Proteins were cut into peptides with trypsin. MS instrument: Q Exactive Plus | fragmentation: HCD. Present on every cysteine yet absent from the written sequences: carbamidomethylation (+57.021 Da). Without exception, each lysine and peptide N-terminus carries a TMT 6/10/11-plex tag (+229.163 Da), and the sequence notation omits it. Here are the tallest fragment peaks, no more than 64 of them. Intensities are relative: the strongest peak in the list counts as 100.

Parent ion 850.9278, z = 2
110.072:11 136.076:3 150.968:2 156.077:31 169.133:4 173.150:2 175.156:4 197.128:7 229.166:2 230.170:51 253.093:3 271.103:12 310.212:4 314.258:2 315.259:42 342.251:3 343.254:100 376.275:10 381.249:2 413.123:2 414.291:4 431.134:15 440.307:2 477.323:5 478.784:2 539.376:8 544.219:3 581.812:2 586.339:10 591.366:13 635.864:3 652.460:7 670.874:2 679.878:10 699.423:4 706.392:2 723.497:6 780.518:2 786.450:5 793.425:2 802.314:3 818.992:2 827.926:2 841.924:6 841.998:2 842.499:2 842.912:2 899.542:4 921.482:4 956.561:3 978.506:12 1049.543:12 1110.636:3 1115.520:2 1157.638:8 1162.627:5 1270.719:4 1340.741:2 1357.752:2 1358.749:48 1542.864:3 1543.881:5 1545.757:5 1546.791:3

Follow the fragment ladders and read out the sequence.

Neutral mass 1699.841 Da (precursor m/z 850.9278, 2+).

y series read C-terminus first; origin at water plus a proton (19.018):
y1 156.077: +137.059 = H
y2 271.103: +115.026 = D
y3 431.134: +160.031 = C(+57.02)
y4 544.219: +113.085 = L/I
y 802.314: +258.095 = perhaps E + E
y 1115.520: +313.206 = an unread stretch
Last y ion to MH+: 585.33 = an unread stretch

Starting from a proton (1.007), the b series reads from the N-terminus:
b1 343.254: +342.247 = L/I with the terminal +229.16
b2 414.291: +71.037 = A
b4 586.339: +172.048 = a gap that fits D + G (order open)
b5 699.423: +113.084 = L/I
b6 786.450: +87.027 = S
b7 899.542: +113.092 = L/I
b8 956.561: +57.019 = G
b10 1157.638: +201.077 = a gap that fits N + S (order open)
b11 1270.719: +113.081 = L/I
MH+ - H2O - last b ion: 412.12 = an unread stretch

What the steps support is LA{172.048}LSLG{201.077}LCDH; they leave the rest open. L stands for leucine or isoleucine, which have the same mass.

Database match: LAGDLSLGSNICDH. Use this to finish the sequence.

172.048 Da is GD, whose residues add up to 172.048.
201.077 Da is SN, whose residues add up to 201.075.
Total: 1699.840 Da calculated, 1699.841 Da from the precursor.

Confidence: 99%
Labelled peaks: 156.077: y1; 271.103: y2; 431.134: y3; 544.219: y4; 802.314: y7; 1115.520: y10; 343.254: b1; 414.291: b2; 586.339: b4; 699.423: b5; 786.450: b6; 899.542: b7; 956.561: b8; 1157.638: b10; 1270.719: b11; 253.093: y2-H2O; 413.123: y3-H2O; 315.259: a1; 841.924: parent-H2O++; 110.072: immonium H; 230.170: tag ion